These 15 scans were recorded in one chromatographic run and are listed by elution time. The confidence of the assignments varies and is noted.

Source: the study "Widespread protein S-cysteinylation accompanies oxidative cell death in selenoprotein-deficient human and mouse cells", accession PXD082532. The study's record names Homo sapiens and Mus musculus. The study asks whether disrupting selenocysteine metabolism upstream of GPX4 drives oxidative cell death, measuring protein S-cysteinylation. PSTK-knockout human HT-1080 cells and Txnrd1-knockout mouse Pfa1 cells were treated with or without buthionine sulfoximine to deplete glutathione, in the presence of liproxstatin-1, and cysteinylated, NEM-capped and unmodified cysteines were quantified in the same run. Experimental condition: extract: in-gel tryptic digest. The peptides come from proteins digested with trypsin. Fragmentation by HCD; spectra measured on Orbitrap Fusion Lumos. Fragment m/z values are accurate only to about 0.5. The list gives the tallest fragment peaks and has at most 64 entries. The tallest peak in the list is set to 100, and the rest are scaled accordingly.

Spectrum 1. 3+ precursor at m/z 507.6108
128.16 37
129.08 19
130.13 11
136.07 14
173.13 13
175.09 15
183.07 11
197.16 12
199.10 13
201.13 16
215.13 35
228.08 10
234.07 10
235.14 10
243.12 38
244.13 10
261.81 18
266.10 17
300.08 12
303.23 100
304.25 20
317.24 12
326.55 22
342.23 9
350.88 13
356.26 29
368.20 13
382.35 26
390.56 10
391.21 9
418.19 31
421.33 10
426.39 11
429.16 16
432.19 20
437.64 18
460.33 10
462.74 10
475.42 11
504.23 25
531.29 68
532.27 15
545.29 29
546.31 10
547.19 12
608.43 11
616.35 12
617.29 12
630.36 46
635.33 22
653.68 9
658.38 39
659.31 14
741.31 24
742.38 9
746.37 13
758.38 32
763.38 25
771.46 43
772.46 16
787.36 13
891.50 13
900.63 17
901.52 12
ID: (+42.01)-LQHTLQQVLDQR
ID confidence: leaning
Marked peaks: [(175.09, "y1"), (303.23, "y2"), (418.19, "y3"), (531.29, "y4"), (630.36, "y5"), (758.38, "y6"), (261.81, "b4(2+)"), (635.33, "b5"), (763.38, "b6"), (382.35, "b6(2+)"), (891.50, "b7"), (504.23, "b4-H2O"), (128.16, "a1"), (266.10, "b2-H2O or y4(2+)"), (532.27, "y4 13C")]

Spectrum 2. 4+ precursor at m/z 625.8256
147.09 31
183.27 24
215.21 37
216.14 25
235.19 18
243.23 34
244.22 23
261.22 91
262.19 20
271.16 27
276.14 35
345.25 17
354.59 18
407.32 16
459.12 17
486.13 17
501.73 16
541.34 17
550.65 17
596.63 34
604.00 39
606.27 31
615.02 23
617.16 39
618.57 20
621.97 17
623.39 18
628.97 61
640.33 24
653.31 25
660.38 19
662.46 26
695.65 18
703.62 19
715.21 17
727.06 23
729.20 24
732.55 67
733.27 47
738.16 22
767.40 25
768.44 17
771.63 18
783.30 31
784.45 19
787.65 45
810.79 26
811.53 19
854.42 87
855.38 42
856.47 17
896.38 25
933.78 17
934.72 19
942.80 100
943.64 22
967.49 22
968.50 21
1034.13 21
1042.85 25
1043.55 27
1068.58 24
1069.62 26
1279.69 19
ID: (+42.01)-VFQSLPHENKPLTLSNYQTNK
ID confidence: leaning
Marked peaks: [(147.09, "y1"), (261.22, "y2"), (653.31, "y5"), (767.40, "y6"), (854.42, "y7"), (967.49, "y8"), (1068.58, "y9"), (640.33, "y11(2+)"), (550.65, "y14(3+)"), (596.63, "y15(3+)"), (942.80, "y16(2+)"), (628.97, "y16(3+)"), (1042.85, "y18(2+)"), (738.16, "y19(3+)"), (660.38, "b11(2+)"), (243.23, "y2-H2O"), (271.16, "b2-H2O"), (695.65, "y18(3+) or y12-NH3(2+)"), (855.38, "y7 13C")]

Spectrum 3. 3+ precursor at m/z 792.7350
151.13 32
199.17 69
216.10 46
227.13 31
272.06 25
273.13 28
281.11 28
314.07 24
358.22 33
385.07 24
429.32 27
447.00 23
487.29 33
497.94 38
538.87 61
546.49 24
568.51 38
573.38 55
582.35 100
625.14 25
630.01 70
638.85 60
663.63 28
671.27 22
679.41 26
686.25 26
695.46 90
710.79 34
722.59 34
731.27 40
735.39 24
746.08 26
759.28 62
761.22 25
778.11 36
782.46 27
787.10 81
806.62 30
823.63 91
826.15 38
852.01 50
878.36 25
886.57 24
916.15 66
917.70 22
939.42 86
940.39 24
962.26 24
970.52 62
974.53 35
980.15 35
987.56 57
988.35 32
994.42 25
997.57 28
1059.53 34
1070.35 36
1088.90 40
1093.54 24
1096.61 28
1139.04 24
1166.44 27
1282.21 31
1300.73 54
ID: RGDTSGETLHSLIQQGQQIASK, carrying a sodium ion in place of a proton (+21.982 Da) at an undetermined site
ID confidence: fairly confident
Marked peaks: [(546.49, "y5"), (731.27, "y7"), (987.56, "y9"), (1300.73, "y12"), (939.42, "b9"), (538.87, "b10(2+)"), (582.35, "b11(2+)"), (638.85, "b12(2+)"), (695.46, "b13(2+)"), (759.28, "b14(2+)"), (823.63, "b15(2+)"), (852.01, "b16(2+)"), (568.51, "b16(3+)"), (916.15, "b17(2+)"), (980.15, "b18(2+)"), (686.25, "b13-H2O(2+)"), (826.15, "b8 or y15(2+)"), (940.39, "b9 13C")]

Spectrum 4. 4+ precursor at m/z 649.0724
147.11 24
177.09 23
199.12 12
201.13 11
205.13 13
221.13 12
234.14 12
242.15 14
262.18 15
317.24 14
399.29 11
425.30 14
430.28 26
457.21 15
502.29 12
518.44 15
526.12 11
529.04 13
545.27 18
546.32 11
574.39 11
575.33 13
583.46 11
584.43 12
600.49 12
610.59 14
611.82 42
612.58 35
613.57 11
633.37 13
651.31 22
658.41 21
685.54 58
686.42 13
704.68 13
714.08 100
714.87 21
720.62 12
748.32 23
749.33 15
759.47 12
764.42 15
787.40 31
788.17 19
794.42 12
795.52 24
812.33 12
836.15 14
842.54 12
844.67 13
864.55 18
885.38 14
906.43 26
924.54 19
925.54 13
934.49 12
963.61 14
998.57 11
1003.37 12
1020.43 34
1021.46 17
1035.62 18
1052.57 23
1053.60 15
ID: (+42.01)-KNNFSDTGNFGFGIQEHIDLGIK
ID confidence: leaning
Marked peaks: [(147.11, "y1"), (317.24, "y3"), (430.28, "y4"), (545.27, "y5"), (658.41, "y6"), (795.52, "y7"), (924.54, "y8"), (1052.57, "y9"), (583.46, "y10(2+)"), (611.82, "y11(2+)"), (685.54, "y12(2+)"), (714.08, "y13(2+)"), (787.40, "y14(2+)"), (844.67, "y15(2+)"), (399.29, "b3"), (633.37, "b5"), (748.32, "b6"), (425.30, "b7(2+)"), (906.43, "b8"), (1020.43, "b9"), (584.43, "b10(2+)"), (242.15, "y2-H2O"), (1003.37, "b9-NH3"), (925.54, "y8 13C"), (1021.46, "b9 13C"), (1053.60, "y9 13C")]

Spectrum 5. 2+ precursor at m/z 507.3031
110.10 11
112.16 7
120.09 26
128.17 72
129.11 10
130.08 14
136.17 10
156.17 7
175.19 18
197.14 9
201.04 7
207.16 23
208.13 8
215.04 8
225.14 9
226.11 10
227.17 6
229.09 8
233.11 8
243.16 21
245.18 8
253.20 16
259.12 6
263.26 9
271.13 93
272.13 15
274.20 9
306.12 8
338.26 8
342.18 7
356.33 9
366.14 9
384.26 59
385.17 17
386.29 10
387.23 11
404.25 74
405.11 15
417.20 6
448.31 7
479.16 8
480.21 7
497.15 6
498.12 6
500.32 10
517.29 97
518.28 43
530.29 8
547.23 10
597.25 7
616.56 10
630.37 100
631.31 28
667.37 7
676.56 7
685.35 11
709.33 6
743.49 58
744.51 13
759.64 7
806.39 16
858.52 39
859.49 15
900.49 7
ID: (+42.01)-LDILLGTAR
ID confidence: fairly confident
Mods: acetylation on the N-terminus
Precursor mass error: -0.0 ppm
Bond coverage: 7 of 8
Marked peaks: [(175.19, "y1"), (404.25, "y4"), (517.29, "y5"), (259.12, "y5(2+)"), (630.37, "y6"), (743.49, "y7"), (858.52, "y8"), (156.17, "b1"), (271.13, "b2"), (384.26, "b3"), (667.37, "b6"), (229.09, "y2-NH3"), (387.23, "y4-NH3"), (500.32, "y5-NH3"), (253.20, "b2-H2O"), (366.14, "b3-H2O"), (479.16, "b4-H2O"), (128.17, "a1"), (243.16, "a2"), (356.33, "a3"), (385.17, "b3 13C"), (405.11, "y4 13C"), (518.28, "y5 13C"), (631.31, "y6 13C"), (744.51, "y7 13C"), (859.49, "y8 13C")]

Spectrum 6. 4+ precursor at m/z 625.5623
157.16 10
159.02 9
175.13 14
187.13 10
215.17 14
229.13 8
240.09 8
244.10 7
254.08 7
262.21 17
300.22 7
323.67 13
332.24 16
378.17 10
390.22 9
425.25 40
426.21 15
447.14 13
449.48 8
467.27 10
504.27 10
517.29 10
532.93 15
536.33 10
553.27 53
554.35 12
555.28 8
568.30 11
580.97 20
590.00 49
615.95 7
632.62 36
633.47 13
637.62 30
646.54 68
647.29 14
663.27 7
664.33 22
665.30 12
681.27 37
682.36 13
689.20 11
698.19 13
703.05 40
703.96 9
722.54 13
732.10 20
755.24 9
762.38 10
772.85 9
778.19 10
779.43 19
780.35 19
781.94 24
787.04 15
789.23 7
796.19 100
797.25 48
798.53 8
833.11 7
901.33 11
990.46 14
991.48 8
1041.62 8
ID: (+42.01)-ESHATLVFHNLLGEIDQQYSR
ID confidence: tentative
Marked peaks: [(175.13, "y1"), (262.21, "y2"), (425.25, "y3"), (553.27, "y4"), (467.27, "b4"), (568.30, "b5"), (532.93, "b9(2+)"), (590.00, "b10(2+)"), (646.54, "b11(2+)"), (703.05, "b12(2+)"), (244.10, "y2-H2O"), (664.33, "y5-NH3"), (378.17, "b3-H2O"), (762.38, "b7-H2O"), (580.97, "b10-H2O(2+)"), (722.54, "b13-H2O(2+)"), (681.27, "y5 or b6"), (787.04, "y13(2+) or b14-H2O(2+)"), (796.19, "b14(2+) or y6"), (426.21, "y3 13C"), (554.35, "y4 13C"), (665.30, "y5-NH3 13C")]

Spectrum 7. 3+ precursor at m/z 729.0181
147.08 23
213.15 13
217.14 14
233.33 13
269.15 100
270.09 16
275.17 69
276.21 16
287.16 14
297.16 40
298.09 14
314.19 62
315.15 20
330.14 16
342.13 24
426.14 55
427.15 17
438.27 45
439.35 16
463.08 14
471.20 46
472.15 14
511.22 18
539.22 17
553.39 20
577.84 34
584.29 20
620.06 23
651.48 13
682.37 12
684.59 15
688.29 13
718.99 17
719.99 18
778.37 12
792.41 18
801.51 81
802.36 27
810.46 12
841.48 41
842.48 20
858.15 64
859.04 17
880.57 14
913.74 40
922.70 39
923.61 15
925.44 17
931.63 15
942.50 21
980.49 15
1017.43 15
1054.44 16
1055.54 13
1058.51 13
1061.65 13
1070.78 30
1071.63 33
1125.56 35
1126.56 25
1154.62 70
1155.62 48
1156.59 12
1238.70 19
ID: C(+125.05)LELFSELAEDKEN(+0.98)YKK
ID confidence: confident
Mods: N-ethylmaleimide on C1 and deamidation on N14
Precursor mass error: +1.3 ppm
Bond coverage: 14 of 16
Marked peaks: [(147.08, "y1"), (275.17, "y2"), (438.27, "y3"), (553.39, "y4"), (682.37, "y5"), (810.46, "y6"), (925.44, "y7"), (1054.44, "y8"), (1125.56, "y9"), (1238.70, "y10"), (620.06, "y10(2+)"), (684.59, "y11(2+)"), (801.51, "y13(2+)"), (858.15, "y14(2+)"), (922.70, "y15(2+)"), (342.13, "b2"), (471.20, "b3"), (584.29, "b4"), (688.29, "b11(2+)"), (718.99, "y12-H2O(2+)"), (314.19, "a2"), (792.41, "y6-H2O or y13-H2O(2+)"), (439.35, "y3 13C"), (472.15, "b3 13C"), (1055.54, "y8 13C"), (1126.56, "y9 13C")]

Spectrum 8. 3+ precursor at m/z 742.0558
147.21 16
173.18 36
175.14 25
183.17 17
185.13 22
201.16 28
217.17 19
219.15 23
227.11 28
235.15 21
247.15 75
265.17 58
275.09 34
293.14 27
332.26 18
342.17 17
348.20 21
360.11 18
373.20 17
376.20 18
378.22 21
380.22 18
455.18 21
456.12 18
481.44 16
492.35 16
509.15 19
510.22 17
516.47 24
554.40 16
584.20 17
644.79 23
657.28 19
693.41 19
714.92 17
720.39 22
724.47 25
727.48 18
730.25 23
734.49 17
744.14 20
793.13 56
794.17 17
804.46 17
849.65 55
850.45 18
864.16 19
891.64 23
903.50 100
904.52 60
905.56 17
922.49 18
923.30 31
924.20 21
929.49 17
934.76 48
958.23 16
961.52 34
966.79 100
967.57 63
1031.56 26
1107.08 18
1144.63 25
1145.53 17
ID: (+42.01)-SYSM(+15.99)IVNNLLKPISVEGSSK
ID confidence: fairly confident
Mods: acetylation on the N-terminus and oxidation on M4
Precursor mass error: -0.1 ppm
Bond coverage: 10 of 19
Source protein: Calcyclin-binding protein (CACYBP, Q9HB71)
Marked peaks: [(147.21, "y1"), (378.22, "y4"), (693.41, "y7"), (903.50, "y9"), (1031.56, "y10"), (516.47, "y10(2+)"), (1144.63, "y11"), (793.13, "y15(2+)"), (849.65, "y16(2+)"), (923.30, "y17(2+)"), (966.79, "y18(2+)"), (293.14, "b2"), (380.22, "b3"), (217.17, "y2-NH3"), (275.09, "b2-H2O"), (509.15, "b4-H2O"), (265.17, "a2"), (904.52, "y9 13C"), (1145.53, "y11 13C")]

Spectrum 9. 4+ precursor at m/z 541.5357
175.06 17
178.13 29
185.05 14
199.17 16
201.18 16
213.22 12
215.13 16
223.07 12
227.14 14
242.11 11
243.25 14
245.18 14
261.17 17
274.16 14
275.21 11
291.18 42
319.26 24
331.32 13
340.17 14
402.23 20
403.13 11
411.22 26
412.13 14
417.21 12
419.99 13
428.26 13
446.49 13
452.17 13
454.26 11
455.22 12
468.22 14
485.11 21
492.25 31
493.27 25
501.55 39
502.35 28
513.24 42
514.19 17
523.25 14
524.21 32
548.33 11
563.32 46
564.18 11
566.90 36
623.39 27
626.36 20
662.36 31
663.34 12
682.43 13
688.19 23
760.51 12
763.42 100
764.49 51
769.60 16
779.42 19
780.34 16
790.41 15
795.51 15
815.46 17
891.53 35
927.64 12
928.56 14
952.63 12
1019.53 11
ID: (+42.01)-QQDVIYELIQTELHHVR
ID confidence: fairly confident
Mods: acetylation on the N-terminus
Precursor mass error: +0.8 ppm
Bond coverage: 12 of 16
Source protein: Rho guanine nucleotide exchange factor 2 (ARHGEF2, Q92974)
Marked peaks: [(175.06, "y1"), (274.16, "y2"), (411.22, "y3"), (548.33, "y4"), (790.41, "y6"), (891.53, "y7"), (446.49, "y7(2+)"), (1019.53, "y8"), (566.90, "y9(2+)"), (623.39, "y10(2+)"), (688.19, "y11(2+)"), (769.60, "y12(2+)"), (513.24, "b4"), (626.36, "b5"), (514.19, "b4 13C")]

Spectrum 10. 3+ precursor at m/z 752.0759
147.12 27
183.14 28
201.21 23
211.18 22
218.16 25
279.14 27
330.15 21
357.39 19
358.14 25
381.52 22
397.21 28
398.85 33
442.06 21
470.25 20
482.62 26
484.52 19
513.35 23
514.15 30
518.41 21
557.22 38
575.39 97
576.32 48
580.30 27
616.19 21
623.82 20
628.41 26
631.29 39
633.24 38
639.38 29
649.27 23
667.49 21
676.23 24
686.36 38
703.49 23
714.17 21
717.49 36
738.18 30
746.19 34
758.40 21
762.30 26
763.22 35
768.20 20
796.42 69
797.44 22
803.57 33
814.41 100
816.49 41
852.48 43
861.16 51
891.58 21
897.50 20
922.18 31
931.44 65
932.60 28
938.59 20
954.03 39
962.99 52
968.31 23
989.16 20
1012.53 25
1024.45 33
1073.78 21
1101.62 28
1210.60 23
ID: (+42.01)-ISTHVSFPLEGLDLQPFLAK
ID confidence: doubtful
Marked peaks: [(147.12, "y1"), (218.16, "y2"), (575.39, "y5"), (703.49, "y6"), (816.49, "y7"), (931.44, "y8"), (1101.62, "y10"), (616.19, "y11(2+)"), (580.30, "b5"), (814.41, "b7"), (1024.45, "b9"), (1210.60, "b11"), (962.99, "b17(2+)"), (686.36, "y6-NH3"), (649.27, "b6-H2O"), (796.42, "b7-H2O"), (639.38, "a6"), (746.19, "precursor-H2O(3+)"), (576.32, "y5 13C"), (797.44, "b7-H2O 13C"), (932.60, "y8 13C")]

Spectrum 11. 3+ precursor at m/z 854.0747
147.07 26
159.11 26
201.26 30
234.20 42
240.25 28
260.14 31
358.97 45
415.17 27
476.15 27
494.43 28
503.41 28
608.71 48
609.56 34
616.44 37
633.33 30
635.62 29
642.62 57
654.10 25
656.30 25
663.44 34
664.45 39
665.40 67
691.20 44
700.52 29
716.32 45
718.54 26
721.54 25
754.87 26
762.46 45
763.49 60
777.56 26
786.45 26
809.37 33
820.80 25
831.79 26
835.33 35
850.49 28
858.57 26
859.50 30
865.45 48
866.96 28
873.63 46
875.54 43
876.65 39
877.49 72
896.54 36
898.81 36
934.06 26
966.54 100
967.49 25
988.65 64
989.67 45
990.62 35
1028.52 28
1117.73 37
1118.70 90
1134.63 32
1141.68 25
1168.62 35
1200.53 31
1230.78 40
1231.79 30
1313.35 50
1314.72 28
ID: not identified

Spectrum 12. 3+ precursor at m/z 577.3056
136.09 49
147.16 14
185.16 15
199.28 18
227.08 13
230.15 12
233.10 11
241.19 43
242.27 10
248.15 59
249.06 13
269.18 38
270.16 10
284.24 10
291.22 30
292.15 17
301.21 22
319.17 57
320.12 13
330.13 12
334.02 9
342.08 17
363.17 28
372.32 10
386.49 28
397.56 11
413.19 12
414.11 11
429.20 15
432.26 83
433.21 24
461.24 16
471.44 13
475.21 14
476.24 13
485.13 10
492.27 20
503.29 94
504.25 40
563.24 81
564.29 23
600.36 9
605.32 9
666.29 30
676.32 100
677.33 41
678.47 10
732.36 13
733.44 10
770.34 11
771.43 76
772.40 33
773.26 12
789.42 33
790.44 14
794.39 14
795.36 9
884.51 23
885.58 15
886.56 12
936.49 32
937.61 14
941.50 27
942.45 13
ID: (+42.01)-LYIAYQFLLAEDTK
ID confidence: fairly confident
Mods: acetylation on the N-terminus
Precursor mass error: -1.4 ppm
Bond coverage: 12 of 13
Source protein: Structural maintenance of chromosomes protein 2 (SMC2, O95347)
Marked peaks: [(147.16, "y1"), (248.15, "y2"), (363.17, "y3"), (492.27, "y4"), (563.24, "y5"), (676.32, "y6"), (789.42, "y7"), (936.49, "y8"), (319.17, "b2"), (432.26, "b3"), (503.29, "b4"), (666.29, "b5"), (794.39, "b6"), (941.50, "b7"), (471.44, "b7(2+)"), (230.15, "y2-H2O"), (291.22, "a2"), (136.09, "imm. Y"), (433.21, "b3 13C"), (504.25, "b4 13C"), (564.29, "y5 13C"), (677.33, "y6 13C"), (790.44, "y7 13C"), (937.61, "y8 13C"), (942.45, "b7 13C")]

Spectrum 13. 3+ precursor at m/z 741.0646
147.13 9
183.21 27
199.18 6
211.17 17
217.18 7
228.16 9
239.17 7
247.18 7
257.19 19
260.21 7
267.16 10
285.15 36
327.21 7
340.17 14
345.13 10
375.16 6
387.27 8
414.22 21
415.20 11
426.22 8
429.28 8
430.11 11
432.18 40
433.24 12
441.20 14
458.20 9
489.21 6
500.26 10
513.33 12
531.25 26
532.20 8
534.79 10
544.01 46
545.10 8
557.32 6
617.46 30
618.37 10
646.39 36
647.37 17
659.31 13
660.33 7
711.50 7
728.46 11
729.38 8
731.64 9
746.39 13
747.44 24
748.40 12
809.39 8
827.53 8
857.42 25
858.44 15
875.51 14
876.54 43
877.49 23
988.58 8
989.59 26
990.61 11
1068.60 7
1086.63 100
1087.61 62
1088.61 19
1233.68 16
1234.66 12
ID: (+42.01)-ELFVQSEIFPLETPAFAIK
ID confidence: leaning
Marked peaks: [(147.13, "y1"), (260.21, "y2"), (646.39, "y6"), (747.44, "y7"), (876.54, "y8"), (989.59, "y9"), (1086.63, "y10"), (544.01, "y10(2+)"), (1233.68, "y11"), (617.46, "y11(2+)"), (285.15, "b2"), (432.18, "b3"), (531.25, "b4"), (659.31, "b5"), (746.39, "b6"), (875.51, "b7"), (988.58, "b8"), (1068.60, "y10-H2O"), (534.79, "y10-H2O(2+)"), (267.16, "b2-H2O"), (414.22, "b3-H2O"), (513.33, "b4-H2O"), (728.46, "b6-H2O"), (857.42, "b7-H2O"), (257.19, "a2"), (433.24, "b3 13C"), (532.20, "b4 13C"), (647.37, "y6 13C"), (660.33, "b5 13C"), (748.40, "y7 13C"), (877.49, "y8 13C"), (990.61, "y9 13C"), (1087.61, "y10 13C"), (1234.66, "y11 13C")]

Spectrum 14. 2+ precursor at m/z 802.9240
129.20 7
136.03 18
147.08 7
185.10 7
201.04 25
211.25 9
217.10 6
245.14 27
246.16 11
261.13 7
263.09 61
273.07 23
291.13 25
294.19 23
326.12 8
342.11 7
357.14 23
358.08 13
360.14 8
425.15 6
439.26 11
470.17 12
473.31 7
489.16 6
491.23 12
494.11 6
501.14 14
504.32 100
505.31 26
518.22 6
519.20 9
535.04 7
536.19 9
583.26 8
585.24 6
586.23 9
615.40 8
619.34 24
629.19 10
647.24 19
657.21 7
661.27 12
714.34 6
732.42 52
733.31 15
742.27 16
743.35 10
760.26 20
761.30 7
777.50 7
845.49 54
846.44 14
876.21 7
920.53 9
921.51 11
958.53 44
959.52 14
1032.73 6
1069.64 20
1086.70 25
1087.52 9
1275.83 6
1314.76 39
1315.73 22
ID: (+42.01)-TFC(+125.05)QLILDPIFK
ID confidence: tentative
Marked peaks: [(147.08, "y1"), (294.19, "y2"), (504.32, "y4"), (619.34, "y5"), (732.42, "y6"), (845.49, "y7"), (958.53, "y8"), (1086.70, "y9"), (1314.76, "y10"), (291.13, "b2"), (519.20, "b3"), (647.24, "b4"), (760.26, "b5"), (129.20, "y1-H2O"), (714.34, "y6-H2O"), (1069.64, "y9-NH3"), (273.07, "b2-H2O"), (501.14, "b3-H2O"), (629.19, "b4-H2O"), (742.27, "b5-H2O"), (263.09, "a2"), (491.23, "a3"), (505.31, "y4 13C"), (733.31, "y6 13C"), (761.30, "b5 13C"), (846.44, "y7 13C"), (959.52, "y8 13C"), (1087.52, "y9 13C"), (1315.73, "y10 13C")]

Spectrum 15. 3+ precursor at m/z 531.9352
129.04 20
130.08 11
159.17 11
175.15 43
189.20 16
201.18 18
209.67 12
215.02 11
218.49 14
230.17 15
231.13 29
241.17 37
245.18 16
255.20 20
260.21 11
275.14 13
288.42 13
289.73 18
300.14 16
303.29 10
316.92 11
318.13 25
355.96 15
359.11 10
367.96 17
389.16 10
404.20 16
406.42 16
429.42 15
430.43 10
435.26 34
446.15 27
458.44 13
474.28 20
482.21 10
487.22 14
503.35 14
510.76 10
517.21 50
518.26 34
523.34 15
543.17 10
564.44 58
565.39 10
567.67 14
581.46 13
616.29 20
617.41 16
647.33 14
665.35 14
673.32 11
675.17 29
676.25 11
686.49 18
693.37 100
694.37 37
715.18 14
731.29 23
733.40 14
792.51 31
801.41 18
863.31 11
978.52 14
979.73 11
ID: (+42.01)-FQQAVDAVEEFLR
ID confidence: fairly confident
Mods: acetylation on the N-terminus
Precursor mass error: +0.2 ppm
Bond coverage: 10 of 12
Marked peaks: [(175.15, "y1"), (435.26, "y3"), (564.44, "y4"), (693.37, "y5"), (792.51, "y6"), (978.52, "y8"), (318.13, "b2"), (446.15, "b3"), (517.21, "b4"), (616.29, "b5"), (731.29, "b6"), (300.14, "b2-H2O"), (565.39, "y4 13C"), (694.37, "y5 13C")]